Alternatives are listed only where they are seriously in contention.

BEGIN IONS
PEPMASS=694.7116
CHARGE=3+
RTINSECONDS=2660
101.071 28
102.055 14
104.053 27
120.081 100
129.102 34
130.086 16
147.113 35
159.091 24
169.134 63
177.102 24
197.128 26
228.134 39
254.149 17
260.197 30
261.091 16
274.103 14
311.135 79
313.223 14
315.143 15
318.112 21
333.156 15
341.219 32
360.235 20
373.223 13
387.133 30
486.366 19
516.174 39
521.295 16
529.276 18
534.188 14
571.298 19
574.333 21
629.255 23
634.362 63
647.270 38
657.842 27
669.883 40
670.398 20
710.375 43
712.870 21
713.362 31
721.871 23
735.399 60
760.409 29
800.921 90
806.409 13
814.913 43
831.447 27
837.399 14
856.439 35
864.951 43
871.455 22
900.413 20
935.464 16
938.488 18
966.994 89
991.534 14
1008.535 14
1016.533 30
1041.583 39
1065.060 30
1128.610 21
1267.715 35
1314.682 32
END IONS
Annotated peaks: 360.235 [y3 +GKR] | 574.333 [y5 +VD] | 760.409 [y6 +W] | 831.447 [y7 +A] | 1041.583 [y9 +PL] | 521.295 [y9++] | 1128.610 [y10 +S] | 1314.682 [y12 +GE] | 657.842 [y12++] | 721.871 [y13++ +Q] | 814.913 [y14++ +W] | 871.455 [y15++ +L] | 228.134 [b3 +AGV] | 341.219 [b4 +L] | 712.870 [y13-H2O++] | 713.362 [y13-NH3++] | 101.071 [a2] | 313.223 [a4] | 102.055 [Imm-E] | 159.091 [Imm-W]
Potential peptides:
- AGVLLWQGESPLAWVDGKR, probability 99%
PTMs: none
Chemical formula: C96H148N26O26
Calculated monoisotopic mass: 2081.1058 Da
Precursor mass error: +3.4 ppm
Intensity explained: 27%
Cleavages seen: 11 of 18
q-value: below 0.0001
Order taken from the database: A1-V3, G8-E9, P11-L12, V15-D16, G17-R19
Likely co-fragmented peptide: ESGMELPVGFQMMAPHFREDLLLK, charge 4, m/z 694.60; its peaks: 147.113 [y1] | 260.197 [y2] | 274.103 [b3] | 486.366 [y4] | 534.188 [b5] | 647.270 [b6] | 900.413 [b9] | 1267.715 [y10]

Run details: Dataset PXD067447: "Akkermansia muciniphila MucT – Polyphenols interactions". organism=Akkermansia muciniphila ATCC BAA-835. Sample conditions: strain: MucT (ATCC BAA-835); material: cells; medium: basal medium; treatment: vehicle control; time: 21 h. enzyme=trypsin. The measurements used Orbitrap Exploris 480 as the mass spectrometer and HCD for fragmentation.